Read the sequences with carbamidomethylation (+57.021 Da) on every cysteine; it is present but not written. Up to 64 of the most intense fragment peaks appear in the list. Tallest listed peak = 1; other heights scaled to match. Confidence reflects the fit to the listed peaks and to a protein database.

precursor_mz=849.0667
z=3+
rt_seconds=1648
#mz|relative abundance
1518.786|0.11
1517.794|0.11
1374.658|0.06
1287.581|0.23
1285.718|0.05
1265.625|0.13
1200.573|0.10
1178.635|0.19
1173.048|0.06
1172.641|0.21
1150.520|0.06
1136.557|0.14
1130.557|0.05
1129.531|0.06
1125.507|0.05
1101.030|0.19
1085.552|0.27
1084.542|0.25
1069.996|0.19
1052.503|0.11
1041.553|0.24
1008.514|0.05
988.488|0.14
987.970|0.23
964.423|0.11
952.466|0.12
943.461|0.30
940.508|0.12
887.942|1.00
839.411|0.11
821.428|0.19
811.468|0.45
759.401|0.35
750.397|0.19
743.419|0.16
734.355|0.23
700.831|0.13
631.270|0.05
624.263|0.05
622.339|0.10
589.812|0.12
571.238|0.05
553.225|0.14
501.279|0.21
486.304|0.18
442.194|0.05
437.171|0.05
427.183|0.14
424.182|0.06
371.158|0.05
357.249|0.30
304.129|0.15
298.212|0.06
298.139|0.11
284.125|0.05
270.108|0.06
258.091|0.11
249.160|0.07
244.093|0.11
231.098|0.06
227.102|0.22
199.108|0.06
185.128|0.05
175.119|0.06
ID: EASGPEAEPCPELHTEPVEPLTR
Chance of being right: 99%
PTMs: only the fixed ones; Calculated mass: 2544.1802 Da; Cleavages seen: 15 of 22; Protein: WD repeat-containing protein 91 (WDR91, A4D1P6); Organism: Homo sapiens; Residues whose order the peaks leave open: E1-A2, P11-L13, P17-E19, P20-T22
Interpreted peaks: 175.119 -> y1+, 199.108 -> internal PE-CO, 227.102 -> internal PE, 231.098 -> internal TE, 258.091 -> internal PC, 270.108 -> b3-H2O+, 284.125 -> internal GPE, 298.139 -> internal PEA, 371.158 -> internal SGPE, 424.182 -> b5-H2O+, 427.183 -> internal PEAE, 442.194 -> b5+, 486.304 -> y4+, 553.225 -> b6-H2O+, 571.238 -> b6+, 589.812 -> y10++, 624.263 -> b7-H2O+, 750.397 -> y13-H2O++, 759.401 -> y13++, 811.468 -> y7+, 839.411 -> y14++, 887.942 -> y15++, 940.508 -> y8+, 943.461 -> y16-H2O++, 952.466 -> y16++, 987.970 -> y17++, 1041.553 -> y9+, 1052.503 -> y18++, 1101.030 -> y19++, 1129.531 -> y20++, 1173.048 -> y21++, 1517.794 -> y13+, 1518.786 -> y13+ isotope

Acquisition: Sampled organism(s): Homo sapiens. Recorded for this sample: run type: fraction series; strain: Hep3B; material: cells; health: hepatocellular carcinoma; method: Q Exactive, data-dependent LC-MS/MS; fraction: fraction 18. Frag. method: HCD.